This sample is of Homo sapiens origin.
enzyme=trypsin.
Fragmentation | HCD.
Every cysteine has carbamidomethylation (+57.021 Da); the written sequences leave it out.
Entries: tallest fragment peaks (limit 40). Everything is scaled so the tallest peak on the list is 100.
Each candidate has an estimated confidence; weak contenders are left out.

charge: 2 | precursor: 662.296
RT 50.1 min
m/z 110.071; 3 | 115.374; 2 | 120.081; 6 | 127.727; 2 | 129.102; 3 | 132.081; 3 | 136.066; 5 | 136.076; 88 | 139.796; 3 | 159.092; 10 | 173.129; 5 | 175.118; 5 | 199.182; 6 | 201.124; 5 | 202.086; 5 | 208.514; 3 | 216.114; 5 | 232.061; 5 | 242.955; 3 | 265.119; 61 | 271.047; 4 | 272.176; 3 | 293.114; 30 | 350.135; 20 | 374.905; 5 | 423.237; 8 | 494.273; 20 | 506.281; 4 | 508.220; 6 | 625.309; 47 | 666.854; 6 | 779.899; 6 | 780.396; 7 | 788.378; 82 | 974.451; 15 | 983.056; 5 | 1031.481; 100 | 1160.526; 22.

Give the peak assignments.
175.118 → y1 +R
423.237 → y3 +FT
494.273 → y4 +A
625.309 → y5 +M
788.378 → y6 +Y
974.451 → y7 +W
1031.481 → y8 +G
1160.526 → y9 +E
293.114 → b2 +YE
350.135 → b3 +G
265.119 → a2
120.081 → Imm-F
136.076 → Imm-Y
159.092 → Imm-W

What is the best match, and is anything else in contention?
YEGWYMAFTR - almost certain, 99%

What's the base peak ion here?
Peak m/z 1031.481 -> y8: the last 8 residues (GWYMAFTR), charge 1+.

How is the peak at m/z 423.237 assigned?
The identity of the m/z 423.237 peak is y3: the last 3 residues (FTR), charge 1+.

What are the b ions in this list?
b2 and b3.

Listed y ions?
y1, y3, y4, y5, y6, y7, y8 and y9.